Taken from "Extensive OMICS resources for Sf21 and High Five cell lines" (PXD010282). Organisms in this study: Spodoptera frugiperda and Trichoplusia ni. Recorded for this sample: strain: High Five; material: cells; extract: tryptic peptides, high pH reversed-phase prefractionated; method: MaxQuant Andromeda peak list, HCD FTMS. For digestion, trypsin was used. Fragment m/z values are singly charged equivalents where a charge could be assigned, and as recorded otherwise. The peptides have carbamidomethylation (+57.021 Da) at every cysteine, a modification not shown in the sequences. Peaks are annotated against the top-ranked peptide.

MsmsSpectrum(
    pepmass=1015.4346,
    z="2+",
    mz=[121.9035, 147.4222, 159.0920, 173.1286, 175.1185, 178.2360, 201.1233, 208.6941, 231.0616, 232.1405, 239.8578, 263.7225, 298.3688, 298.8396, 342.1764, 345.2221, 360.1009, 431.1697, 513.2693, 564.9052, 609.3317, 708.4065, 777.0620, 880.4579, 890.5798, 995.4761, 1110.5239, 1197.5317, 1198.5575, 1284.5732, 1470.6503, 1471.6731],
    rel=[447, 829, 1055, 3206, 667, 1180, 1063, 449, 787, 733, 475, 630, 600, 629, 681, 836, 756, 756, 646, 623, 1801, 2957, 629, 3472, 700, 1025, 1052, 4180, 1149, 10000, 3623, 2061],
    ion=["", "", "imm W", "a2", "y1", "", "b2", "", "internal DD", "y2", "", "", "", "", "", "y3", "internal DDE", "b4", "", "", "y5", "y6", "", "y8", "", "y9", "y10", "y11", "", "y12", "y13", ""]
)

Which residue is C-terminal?
That is arginine (R).

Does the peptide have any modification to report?
No, nothing to report.

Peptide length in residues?
Number of residues: 18.

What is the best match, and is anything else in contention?
TVDDEWSSDDGDVTYLGR
Probability correct: 0.99

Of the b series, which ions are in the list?
b2 and b4.

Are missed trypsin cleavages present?
None were missed.

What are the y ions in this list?
y1, y2, y3, y5, y6, y8, y9, y10, y11, y12 and y13.